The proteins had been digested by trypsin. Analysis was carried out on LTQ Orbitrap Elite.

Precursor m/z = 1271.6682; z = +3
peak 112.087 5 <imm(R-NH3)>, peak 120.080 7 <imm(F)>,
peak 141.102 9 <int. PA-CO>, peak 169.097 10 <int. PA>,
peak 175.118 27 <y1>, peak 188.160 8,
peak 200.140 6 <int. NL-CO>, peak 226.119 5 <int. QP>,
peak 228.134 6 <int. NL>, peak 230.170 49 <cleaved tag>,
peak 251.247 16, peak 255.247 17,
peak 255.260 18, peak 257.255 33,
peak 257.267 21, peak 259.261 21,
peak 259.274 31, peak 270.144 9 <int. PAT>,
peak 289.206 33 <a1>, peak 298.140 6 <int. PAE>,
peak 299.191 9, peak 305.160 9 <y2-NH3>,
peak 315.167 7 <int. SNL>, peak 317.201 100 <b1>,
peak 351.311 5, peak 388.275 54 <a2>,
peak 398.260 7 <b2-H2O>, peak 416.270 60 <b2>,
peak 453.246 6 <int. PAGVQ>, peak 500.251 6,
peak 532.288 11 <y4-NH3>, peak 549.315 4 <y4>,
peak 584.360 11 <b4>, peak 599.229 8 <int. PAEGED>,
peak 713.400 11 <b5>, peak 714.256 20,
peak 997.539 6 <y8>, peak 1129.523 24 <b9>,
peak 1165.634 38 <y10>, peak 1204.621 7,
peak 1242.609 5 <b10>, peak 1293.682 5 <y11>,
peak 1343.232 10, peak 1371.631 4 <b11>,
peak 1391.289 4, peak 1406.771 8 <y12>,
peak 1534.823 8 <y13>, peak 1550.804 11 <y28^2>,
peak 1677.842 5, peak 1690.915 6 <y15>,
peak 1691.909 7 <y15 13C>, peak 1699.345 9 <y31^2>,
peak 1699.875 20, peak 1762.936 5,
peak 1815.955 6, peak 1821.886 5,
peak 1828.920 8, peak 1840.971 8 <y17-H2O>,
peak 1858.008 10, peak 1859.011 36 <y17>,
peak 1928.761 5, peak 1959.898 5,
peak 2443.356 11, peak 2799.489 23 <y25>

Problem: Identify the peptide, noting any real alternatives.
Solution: [+229.1629]-SVPAEGEDDIESNLLRPAGVQLQPATFTVNLFR (firm)

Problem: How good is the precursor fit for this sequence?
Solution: Error -3.1 ppm vs. calculated m/z 1271.6722.